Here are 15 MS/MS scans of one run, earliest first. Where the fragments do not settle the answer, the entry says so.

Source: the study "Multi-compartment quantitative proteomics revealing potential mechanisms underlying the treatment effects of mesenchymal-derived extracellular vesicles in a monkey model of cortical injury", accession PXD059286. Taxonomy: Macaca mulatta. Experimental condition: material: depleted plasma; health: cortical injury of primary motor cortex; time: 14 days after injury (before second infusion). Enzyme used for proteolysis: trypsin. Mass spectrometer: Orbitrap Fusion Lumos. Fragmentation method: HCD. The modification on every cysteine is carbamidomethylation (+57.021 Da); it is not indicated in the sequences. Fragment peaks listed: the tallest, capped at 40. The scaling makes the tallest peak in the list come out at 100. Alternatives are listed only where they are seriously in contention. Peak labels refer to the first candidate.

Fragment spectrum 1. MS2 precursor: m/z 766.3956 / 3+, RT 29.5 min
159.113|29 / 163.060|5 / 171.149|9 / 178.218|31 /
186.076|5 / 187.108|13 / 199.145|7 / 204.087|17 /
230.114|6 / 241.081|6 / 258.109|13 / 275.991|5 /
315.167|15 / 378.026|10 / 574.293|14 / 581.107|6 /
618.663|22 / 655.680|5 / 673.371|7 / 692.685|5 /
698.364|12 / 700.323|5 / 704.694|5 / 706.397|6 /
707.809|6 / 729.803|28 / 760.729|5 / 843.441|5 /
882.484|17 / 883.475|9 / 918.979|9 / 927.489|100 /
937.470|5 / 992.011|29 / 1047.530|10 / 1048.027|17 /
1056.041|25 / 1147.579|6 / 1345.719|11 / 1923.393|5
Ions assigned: y(17) 2+ at 927.489, y(18) 2+ at 992.011, a(2) at 159.113, y(19) 2+ at 1056.041, y(19)-NH3 2+ isotope at 1048.027, b(3) at 315.167, internal QE at 258.109, b(2) at 187.108, y(19)-NH3 2+ at 1047.530, y(17)-NH3 2+ at 918.979, internal VV-CO at 171.149, internal VV at 199.145, internal QE-CO at 230.114, y(15) 2+ at 843.441
Best match: SVQEPANCHLARAPNHAVVAR
Match confidence: 90%
Competing matches: none
PTMs: only the fixed ones; Calculated monoisotopic mass: 2296.1607 Da; Cleavages seen: 4 of 20; Protein match: Serotransferrin (TF, F7DHR8); Protein positions: 589-609

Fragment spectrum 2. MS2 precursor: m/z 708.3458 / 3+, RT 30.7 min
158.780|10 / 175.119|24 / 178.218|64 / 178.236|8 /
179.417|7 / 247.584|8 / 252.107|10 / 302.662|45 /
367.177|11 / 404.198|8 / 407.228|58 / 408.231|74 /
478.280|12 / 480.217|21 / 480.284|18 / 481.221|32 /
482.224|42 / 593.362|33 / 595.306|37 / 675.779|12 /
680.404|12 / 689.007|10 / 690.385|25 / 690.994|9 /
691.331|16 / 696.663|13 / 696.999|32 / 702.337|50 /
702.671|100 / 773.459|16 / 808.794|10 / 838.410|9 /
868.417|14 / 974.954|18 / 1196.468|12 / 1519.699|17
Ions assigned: precursor-NH3 3+ at 702.671, precursor-H2O 3+ at 702.337, y(5) 2+ at 302.662, y(1) at 175.119, b(16) 2+ at 974.954, b(12) at 1519.699, b(6) at 773.459, y(10)-NH3 at 1196.468, y(11) 2+ at 675.779, y(14) 2+ at 838.410
Best match: QYRLIVHNGYCDGRSER
Match confidence: 90%
Competing matches: none
PTMs: only the fixed ones; Calculated monoisotopic mass: 2122.0127 Da; Cleavages seen: 4 of 16

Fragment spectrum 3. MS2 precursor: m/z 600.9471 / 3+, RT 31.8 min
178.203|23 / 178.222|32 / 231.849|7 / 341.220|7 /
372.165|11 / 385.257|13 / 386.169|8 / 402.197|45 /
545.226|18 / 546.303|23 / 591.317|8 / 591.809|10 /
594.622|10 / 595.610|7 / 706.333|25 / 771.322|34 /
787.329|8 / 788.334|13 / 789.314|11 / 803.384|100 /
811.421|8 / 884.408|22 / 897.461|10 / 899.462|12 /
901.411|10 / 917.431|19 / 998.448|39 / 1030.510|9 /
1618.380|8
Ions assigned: y(7) at 803.384, y(7) 2+ at 402.197, b(8) at 998.448, b(6) at 771.322, y(6) at 706.333, y(5) at 546.303, b(7) at 884.408, y(8) at 917.431, b(4) at 545.226, y(9) at 1030.510, b(6) 2+ at 386.169
Best match: NCRNPELNPCSVNAR
Match confidence: 90%
Competing matches: none
PTMs: only the fixed ones; Calculated monoisotopic mass: 1799.8155 Da; Cleavages seen: 6 of 14

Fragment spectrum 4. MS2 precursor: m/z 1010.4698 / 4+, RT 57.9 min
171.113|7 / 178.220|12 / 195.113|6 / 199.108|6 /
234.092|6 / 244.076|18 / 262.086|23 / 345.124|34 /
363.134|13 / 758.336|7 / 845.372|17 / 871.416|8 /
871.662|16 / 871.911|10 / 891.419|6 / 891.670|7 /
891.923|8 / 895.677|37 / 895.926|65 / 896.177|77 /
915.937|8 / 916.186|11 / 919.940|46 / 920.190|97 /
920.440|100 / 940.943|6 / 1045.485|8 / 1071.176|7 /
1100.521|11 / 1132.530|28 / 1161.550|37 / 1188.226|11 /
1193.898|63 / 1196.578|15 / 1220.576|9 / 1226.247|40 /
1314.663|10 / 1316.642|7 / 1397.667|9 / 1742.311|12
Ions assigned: y(34) 4+ 2nd isotope at 920.440, y(34) 4+ isotope at 920.190, y(33) 3+ at 1193.898, y(34) 4+ at 919.940, y(34) 3+ at 1226.247, y(32) 3+ at 1161.550, b(3)-H2O at 345.124, y(21) 2+ at 1132.530, b(2) at 262.086, b(2)-H2O at 244.076, y(7) at 845.372, y(22) 2+ at 1196.578, b(3) at 363.134, y(12) at 1314.663, y(9) at 1045.485, y(6) at 758.336, y(29) 3+ at 1071.176, a(2) at 234.092
Best match: CTTPPPSSGPTYQCLKGTGENYRGDVAVTVSGHTCQR
Match confidence: 90%
Competing matches: none
PTMs: only the fixed ones; Calculated monoisotopic mass: 4037.8418 Da; Cleavages seen: 11 of 36; Protein match: Plasminogen (PLG, A0A5F7ZJ53); Protein positions: 262-298

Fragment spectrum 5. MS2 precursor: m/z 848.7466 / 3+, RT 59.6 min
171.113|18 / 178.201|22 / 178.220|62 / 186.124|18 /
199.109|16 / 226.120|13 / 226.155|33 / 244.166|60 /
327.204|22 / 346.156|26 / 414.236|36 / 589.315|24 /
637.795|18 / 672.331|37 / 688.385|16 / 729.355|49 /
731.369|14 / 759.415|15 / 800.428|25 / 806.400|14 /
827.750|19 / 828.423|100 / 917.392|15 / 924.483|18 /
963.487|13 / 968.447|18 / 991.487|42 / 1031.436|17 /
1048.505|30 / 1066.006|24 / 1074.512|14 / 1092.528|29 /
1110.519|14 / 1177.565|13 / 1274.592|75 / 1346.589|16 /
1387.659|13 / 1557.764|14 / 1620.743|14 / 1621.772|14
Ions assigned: b(4) at 414.236, y(19) 2+ at 1066.006, b(3) at 327.204, a(2) at 171.113, b(9) at 924.483, b(2) at 199.109, y(8) at 917.392
Best match: TPKSPVGEQPILNEHTFCAGM(ox)SK
Match confidence: 60%
Competing matches: none

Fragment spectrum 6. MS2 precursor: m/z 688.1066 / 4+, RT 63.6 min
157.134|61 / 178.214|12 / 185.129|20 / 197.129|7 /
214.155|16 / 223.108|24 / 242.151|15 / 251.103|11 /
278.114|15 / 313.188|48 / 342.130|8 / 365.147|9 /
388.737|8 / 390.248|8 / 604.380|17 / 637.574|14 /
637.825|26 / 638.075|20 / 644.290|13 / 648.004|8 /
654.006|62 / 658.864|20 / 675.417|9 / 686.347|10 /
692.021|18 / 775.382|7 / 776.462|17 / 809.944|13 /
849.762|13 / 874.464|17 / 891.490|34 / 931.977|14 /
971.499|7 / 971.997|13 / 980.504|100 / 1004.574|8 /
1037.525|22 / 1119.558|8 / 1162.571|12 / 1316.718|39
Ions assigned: y(18) 2+ at 980.504, y(18) 3+ at 654.006, a(2) at 157.134, b(3) at 313.188, y(12) at 1316.718, y(8) at 891.490, internal SY-CO at 223.108, y(19) 2+ at 1037.525, y(12) 2+ at 658.864, b(2) at 185.129, y(19) 3+ at 692.021, y(16) 2+ at 874.464, y(7) at 776.462, y(5) at 604.380, internal IQ-CO at 214.155, internal YN at 278.114, internal IQ at 242.151, y(17) 2+ at 931.977, internal PDESSK at 644.290, y(18)-NH3 2+ at 971.997, y(15) 2+ at 809.944, y(21) 2+ at 1162.571, internal SY at 251.103, internal SYN at 365.147, y(6) at 675.417, y(7) 2+ at 388.737, internal PDE at 342.130, y(3) at 390.248, y(9) at 1004.574, y(18)-H2O 2+ at 971.499, y(21) 3+ at 775.382
Best match: AIQLSYNPDESSKPNTIDTATLKSR
Match confidence: 99%
Competing matches: none
PTMs: none; Calculated monoisotopic mass: 2748.3930 Da; Cleavages seen: 15 of 24

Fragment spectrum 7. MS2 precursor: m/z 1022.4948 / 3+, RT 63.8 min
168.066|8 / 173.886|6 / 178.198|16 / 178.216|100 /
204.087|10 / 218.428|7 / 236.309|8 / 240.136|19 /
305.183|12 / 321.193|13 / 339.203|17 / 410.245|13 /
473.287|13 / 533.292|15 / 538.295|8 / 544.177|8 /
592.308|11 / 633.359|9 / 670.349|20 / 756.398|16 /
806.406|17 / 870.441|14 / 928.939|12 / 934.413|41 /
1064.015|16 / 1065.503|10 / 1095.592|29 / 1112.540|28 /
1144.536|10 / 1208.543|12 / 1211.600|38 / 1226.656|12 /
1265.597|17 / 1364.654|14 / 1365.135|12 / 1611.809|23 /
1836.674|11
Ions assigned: y(14) at 1611.809, y(6) at 670.349, b(2) at 240.136, b(3) at 339.203, y(14) 2+ at 806.406, y(5) at 533.292, b(4) at 410.245, b(3)-H2O at 321.193, y(3) at 305.183, y(11) at 1226.656, b(5) at 538.295
Best match: (pyro)-QKVAQLEEQCQEPCKDTVQIHDITGK
Match confidence: 90%
Competing matches: none
PTMs: cyclisation to pyroglutamate on the N-terminus; Calculated monoisotopic mass: 3064.4594 Da; Cleavages seen: 9 of 25

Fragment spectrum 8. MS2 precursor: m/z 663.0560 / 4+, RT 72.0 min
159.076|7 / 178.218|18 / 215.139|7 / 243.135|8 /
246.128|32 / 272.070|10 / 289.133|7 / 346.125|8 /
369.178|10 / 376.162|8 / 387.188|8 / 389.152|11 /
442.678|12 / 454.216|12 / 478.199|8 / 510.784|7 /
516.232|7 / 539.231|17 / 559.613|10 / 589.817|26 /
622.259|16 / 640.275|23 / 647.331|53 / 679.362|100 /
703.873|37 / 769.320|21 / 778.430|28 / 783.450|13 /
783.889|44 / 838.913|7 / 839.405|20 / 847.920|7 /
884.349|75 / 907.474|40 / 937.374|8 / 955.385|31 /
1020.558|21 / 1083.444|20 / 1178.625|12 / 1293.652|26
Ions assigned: y(5) at 679.362, b(7) at 884.349, y(11) 2+ at 647.331, y(13) 2+ at 783.889, y(7) at 907.474, y(12) 2+ at 703.873, b(8) at 955.385, y(6) at 778.430, y(10) 2+ at 589.817, y(11) at 1293.652, b(5) at 640.275, b(6) at 769.320, y(8) at 1020.558, y(14)-NH3 2+ at 839.405, b(9) at 1083.444, b(4) at 539.231, b(7) 2+ at 442.678, y(10) at 1178.625, y(3) at 454.216, internal CID at 389.152, b(8) 2+ at 478.199, b(8)-H2O at 937.374, internal IE at 243.135, b(3) at 376.162, internal TED at 346.125, internal IDGT at 387.188, y(8) 2+ at 510.784, y(14) 2+ at 847.920, b(2) at 289.133, internal GT at 159.076, internal TI at 215.139, y(14)-H2O 2+ at 838.913
Best match: KCSYTEDAQCIDGTIEVPKCFK
Match confidence: 99%
Competing matches: none
PTMs: only the fixed ones; Calculated monoisotopic mass: 2648.1921 Da; Cleavages seen: 16 of 21

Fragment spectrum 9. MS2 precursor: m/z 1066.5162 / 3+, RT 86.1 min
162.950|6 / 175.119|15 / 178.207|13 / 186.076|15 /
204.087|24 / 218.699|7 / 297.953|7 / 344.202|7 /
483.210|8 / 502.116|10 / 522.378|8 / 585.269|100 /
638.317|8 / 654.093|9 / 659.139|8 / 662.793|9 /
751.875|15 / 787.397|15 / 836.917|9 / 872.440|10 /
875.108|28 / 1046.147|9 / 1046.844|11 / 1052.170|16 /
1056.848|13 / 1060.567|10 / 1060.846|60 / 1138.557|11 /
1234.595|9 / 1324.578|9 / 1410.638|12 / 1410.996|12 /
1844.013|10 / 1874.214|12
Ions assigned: y(9) 2+ at 585.269, precursor-NH3 3+ at 1060.846, b(14) 2+ at 787.397, b(13) 2+ at 751.875, y(1) at 175.119, b(10) at 1138.557, b(16) 2+ at 872.440, b(15) 2+ at 836.917, b(11) 2+ at 638.317
Best match: SSTSPDRIFFHLNAVALGDGGHYTCRYR
Match confidence: 90%
Competing matches: none
PTMs: only the fixed ones; Calculated monoisotopic mass: 3196.5261 Da; Cleavages seen: 8 of 27; Protein match: Alpha-1-B glycoprotein (A1BG, F7FJQ0); Protein positions: 303-330

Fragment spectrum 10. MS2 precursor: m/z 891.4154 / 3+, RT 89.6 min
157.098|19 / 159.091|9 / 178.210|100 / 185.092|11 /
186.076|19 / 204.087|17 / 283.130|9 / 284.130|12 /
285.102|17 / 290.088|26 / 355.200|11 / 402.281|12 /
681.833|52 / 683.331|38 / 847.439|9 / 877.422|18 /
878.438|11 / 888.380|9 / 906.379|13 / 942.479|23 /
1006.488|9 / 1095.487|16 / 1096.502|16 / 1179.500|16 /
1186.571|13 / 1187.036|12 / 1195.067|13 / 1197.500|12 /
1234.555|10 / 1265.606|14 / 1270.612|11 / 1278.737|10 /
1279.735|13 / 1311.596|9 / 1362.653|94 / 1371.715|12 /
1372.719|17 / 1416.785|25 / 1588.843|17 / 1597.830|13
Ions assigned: y(12) at 1362.653, y(12) 2+ at 681.833, y(7) at 877.422, b(2) at 285.102, b(11)-H2O at 1179.500, y(9) at 1095.487, y(11) at 1265.606, b(8) at 906.379, y(3) at 402.281, b(11) at 1197.500, internal GSLP at 355.200
Best match: M(ox)HSVNGYTFGSLPGLSMCAEDRVK
Match confidence: 90%
Competing matches: none
PTMs: oxidation on M1; Calculated monoisotopic mass: 2671.2193 Da; Cleavages seen: 8 of 23

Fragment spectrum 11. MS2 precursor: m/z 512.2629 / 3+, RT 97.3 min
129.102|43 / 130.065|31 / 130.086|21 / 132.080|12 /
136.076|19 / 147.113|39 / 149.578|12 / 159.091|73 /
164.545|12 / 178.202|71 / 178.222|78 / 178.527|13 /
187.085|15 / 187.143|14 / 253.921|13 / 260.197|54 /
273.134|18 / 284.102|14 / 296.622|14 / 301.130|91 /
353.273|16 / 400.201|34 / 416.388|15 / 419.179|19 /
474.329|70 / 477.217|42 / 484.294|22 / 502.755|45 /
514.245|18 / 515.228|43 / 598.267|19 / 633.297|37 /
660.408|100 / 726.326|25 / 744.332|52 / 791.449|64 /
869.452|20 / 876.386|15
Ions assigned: y(5) at 660.408, b(2) at 301.130, W immonium at 159.091, y(4) at 474.329, y(6) at 791.449, y(2) at 260.197, b(6) at 744.332, b(4) at 515.228, y(1)-H2O at 129.102, y(1) at 147.113, b(3) at 400.201, b(6)-H2O at 726.326, y(1)-NH3 at 130.086, b(5)-H2O at 598.267, Y immonium at 136.076, a(2) at 273.134, y(3) 2+ at 187.143
Best match: YHVDTQMWTILK
Match confidence: 99%
Competing matches: none
PTMs: none; Calculated monoisotopic mass: 1533.7650 Da; Cleavages seen: 9 of 11

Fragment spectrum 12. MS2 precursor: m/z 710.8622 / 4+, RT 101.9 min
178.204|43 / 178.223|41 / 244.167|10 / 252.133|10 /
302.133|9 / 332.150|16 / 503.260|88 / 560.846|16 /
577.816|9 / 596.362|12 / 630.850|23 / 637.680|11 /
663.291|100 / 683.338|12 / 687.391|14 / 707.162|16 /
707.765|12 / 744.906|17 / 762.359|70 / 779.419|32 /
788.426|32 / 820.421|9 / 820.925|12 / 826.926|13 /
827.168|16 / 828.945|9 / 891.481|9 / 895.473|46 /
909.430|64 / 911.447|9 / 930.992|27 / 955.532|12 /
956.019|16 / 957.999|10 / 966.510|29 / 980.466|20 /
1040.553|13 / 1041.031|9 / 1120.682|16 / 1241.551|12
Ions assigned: y(6) at 663.291, y(5) at 503.260, y(7) at 762.359, y(8) at 909.430, b(17) 2+ at 895.473, b(15)-H2O 2+ at 779.419, b(15) 2+ at 788.426, b(19) 2+ at 966.510, b(18) 2+ at 930.992, b(12) 2+ at 630.850, y(9) at 980.466, b(14) 2+ at 744.906, y(6) 2+ at 332.150, b(13) 2+ at 687.391, b(19)-NH3 2+ at 957.999, y(5) 2+ at 252.133
Best match: LEKEVGSPHGIILDSVDAAFVCPGSSR
Match confidence: 90%
Competing matches: none
PTMs: only the fixed ones; Calculated monoisotopic mass: 2839.4174 Da; Cleavages seen: 10 of 26

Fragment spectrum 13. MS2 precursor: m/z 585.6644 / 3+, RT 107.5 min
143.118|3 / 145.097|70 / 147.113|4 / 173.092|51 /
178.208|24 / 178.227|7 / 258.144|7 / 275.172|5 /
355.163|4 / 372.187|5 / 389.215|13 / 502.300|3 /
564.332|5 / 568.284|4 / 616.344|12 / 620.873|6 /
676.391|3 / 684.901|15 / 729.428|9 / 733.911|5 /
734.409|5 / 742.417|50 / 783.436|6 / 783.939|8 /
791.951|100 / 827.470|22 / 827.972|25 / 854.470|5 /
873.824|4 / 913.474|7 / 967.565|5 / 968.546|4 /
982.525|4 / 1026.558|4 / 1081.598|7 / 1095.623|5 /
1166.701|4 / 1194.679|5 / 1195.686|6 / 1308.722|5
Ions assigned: y(13) 2+ at 791.951, a(2) at 145.097, b(2) at 173.092, y(12) 2+ at 742.417, y(14) 2+ isotope at 827.972, y(14) 2+ at 827.470, y(11) 2+ at 684.901, y(3) at 389.215, y(5) at 616.344, y(6) at 729.428, y(13)-NH3 2+ isotope at 783.939, b(8) at 913.474, y(2)-NH3 at 258.144, y(10) 2+ at 620.873, y(13)-NH3 2+ at 783.436, y(12)-NH3 2+ isotope at 734.409, y(2) at 275.172, y(3)-NH3 at 372.187, y(9) 2+ at 564.332, y(12)-NH3 2+ at 733.911, y(1) at 147.113, b(9) at 1026.558, y(11)-NH3 2+ at 676.391, y(4) at 502.300
Best match: TAVDQIREILNINQK
Match confidence: 99%
Competing matches: none
PTMs: none; Calculated monoisotopic mass: 1753.9686 Da; Cleavages seen: 13 of 14

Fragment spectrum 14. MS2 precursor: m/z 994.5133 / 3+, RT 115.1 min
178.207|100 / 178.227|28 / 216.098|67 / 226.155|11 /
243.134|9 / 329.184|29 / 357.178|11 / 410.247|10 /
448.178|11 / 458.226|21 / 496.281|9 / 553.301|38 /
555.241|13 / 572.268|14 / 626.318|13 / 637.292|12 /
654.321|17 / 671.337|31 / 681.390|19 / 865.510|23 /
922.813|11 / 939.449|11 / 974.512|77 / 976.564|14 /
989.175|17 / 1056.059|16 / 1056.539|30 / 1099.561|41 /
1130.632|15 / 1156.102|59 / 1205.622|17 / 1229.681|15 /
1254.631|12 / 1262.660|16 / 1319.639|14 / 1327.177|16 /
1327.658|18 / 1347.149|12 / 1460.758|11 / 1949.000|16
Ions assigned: y(17) 2+ at 974.512, b(2) at 216.098, y(20) 2+ at 1156.102, y(19) 2+ at 1099.561, y(5) at 553.301, b(6) at 671.337, b(3) at 329.184, y(8) at 865.510, b(4) at 458.226, y(6) at 681.390, y(21) 2+ at 1205.622, b(6)-NH3 at 654.321, y(18) 2+ at 1056.059, y(23) 2+ at 1327.177, y(22) 2+ at 1262.660, y(10) at 1130.632, b(5) at 572.268, y(9)-NH3 at 976.564, b(5)-NH3 at 555.241, internal NLE at 357.178, y(13) at 1460.758, internal PK at 226.155, y(24) 3+ at 922.813, y(4) at 496.281, internal LE at 243.134
Best match: TNLENVLSYPKDFACVHQALKGFTTK
Match confidence: 99%
Competing matches: none
PTMs: only the fixed ones; Calculated monoisotopic mass: 2980.5117 Da; Cleavages seen: 14 of 25

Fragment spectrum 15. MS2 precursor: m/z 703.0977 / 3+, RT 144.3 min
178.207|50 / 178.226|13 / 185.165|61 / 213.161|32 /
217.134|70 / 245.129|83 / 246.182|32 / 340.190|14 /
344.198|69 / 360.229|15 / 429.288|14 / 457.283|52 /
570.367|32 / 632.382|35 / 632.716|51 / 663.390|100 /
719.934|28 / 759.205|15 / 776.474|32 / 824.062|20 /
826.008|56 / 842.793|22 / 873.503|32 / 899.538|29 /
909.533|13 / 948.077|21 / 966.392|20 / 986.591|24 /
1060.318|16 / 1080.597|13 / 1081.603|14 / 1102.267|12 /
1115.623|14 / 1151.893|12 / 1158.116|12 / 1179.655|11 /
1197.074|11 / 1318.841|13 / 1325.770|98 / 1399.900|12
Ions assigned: y(12) 2+ at 663.390, y(12) at 1325.770, internal PF at 245.129, internal PF-CO at 217.134, internal VPF at 344.198, a(2) at 185.165, y(15) 2+ at 826.008, b(4) at 457.283, y(17) 3+ isotope at 632.716, y(17) 3+ at 632.382, y(8) at 873.503, y(2) at 246.182, y(14) 2+ at 776.474, internal PFVLL at 570.367, b(2) at 213.161, y(16) 2+ at 899.538, y(13) 2+ at 719.934, y(9) at 986.591, y(17) 2+ at 948.077, internal FVL at 360.229, a(4) at 429.288, internal PLE at 340.190
Best match: IVPFVLLPLEIGKVDVEVK
Match confidence: 99%
Competing matches: none
PTMs: none; Calculated monoisotopic mass: 2106.2704 Da; Cleavages seen: 9 of 18; Protein match: Complement C3 (LOC714514, A0A5F7ZKP5); Protein positions: 987-1005